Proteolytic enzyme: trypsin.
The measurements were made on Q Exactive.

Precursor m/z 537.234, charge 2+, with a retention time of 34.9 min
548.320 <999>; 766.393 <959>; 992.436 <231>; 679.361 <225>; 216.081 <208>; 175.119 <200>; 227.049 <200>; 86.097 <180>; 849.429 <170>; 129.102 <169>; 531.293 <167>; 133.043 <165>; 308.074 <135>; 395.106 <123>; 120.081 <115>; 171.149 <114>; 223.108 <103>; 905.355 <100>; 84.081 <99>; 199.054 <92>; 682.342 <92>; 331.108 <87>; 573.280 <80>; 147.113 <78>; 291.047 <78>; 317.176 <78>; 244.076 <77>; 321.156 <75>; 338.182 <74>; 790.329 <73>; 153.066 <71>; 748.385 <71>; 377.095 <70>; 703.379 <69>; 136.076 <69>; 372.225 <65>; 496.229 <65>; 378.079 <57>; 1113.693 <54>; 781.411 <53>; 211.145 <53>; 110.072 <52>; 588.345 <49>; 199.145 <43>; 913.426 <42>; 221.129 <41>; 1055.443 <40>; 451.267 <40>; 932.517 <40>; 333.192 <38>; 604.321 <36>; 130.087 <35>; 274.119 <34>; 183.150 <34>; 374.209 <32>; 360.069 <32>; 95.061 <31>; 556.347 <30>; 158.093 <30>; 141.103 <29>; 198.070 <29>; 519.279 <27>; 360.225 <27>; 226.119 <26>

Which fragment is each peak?
86.097 = L/I immonium | 133.043 = a1 | 136.076 = Y immonium | 158.093 = y1-NH3 | 175.119 = y1 | 183.150 = int PL-CO | 211.145 = int PL | 244.076 = b2-CH4SO | 308.074 = b2 | 321.156 = y2-NH3 | 331.108 = b3-CH4SO | 338.182 = y2 | 374.209 = int PLY | 377.095 = b3-H2O | 395.106 = b3 | 451.267 = y3 | 531.293 = y4-NH3 | 548.320 = y4 | 679.361 = y5 | 748.385 = y6-H2O | 766.393 = y6 | 849.429 = y7-CH4SO | 913.426 = y7

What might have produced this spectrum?
C(cam)M(ox)SMPLYR [99%]

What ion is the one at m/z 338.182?
mz=338.182; ion=y2; description=the last 2 residues (YR), charge 1+

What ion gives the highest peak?
m/z 548.320, ion y4, the last 4 residues (PLYR), charge 1+.

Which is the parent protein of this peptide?
Arginine deiminase (arcA, A0AAE6IX00, Treponema phagedenis), residues 398 to 405.